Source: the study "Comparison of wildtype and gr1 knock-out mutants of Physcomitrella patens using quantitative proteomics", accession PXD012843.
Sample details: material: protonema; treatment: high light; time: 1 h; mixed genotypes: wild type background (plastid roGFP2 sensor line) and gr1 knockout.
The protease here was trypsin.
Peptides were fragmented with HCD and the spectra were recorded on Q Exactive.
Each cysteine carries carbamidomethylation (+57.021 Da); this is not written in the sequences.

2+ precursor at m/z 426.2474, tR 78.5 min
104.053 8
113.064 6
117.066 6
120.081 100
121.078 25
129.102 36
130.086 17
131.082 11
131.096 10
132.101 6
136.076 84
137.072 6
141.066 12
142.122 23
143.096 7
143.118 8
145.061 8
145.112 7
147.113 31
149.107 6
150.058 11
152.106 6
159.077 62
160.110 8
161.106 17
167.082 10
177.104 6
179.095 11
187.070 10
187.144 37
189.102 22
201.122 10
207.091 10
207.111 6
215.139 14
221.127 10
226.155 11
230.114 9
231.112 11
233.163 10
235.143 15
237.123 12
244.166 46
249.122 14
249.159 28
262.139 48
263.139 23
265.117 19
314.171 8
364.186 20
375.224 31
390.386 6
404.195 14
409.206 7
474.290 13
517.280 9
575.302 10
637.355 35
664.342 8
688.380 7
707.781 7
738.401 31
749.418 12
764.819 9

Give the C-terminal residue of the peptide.
It is lysine (K).

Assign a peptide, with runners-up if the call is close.
ITYVIDK (99%)

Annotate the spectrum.
m/z 129.102: y_1-H2O
m/z 130.086: y_1-NH3
m/z 136.076: imm Y
m/z 147.113: y_1
m/z 187.144: a_2
m/z 215.139: b_2
m/z 262.139: y_2
m/z 364.186: internal-TYV
m/z 375.224: y_3
m/z 474.290: y_4
m/z 637.355: y_5
m/z 738.401: y_6

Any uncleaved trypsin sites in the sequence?
It has none.

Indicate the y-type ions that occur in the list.
y1, y2, y3, y4, y5 and y6.

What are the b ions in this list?
b2.

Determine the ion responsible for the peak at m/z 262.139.
m/z 262.139 is y_2: the last 2 residues (DK), charge 1+.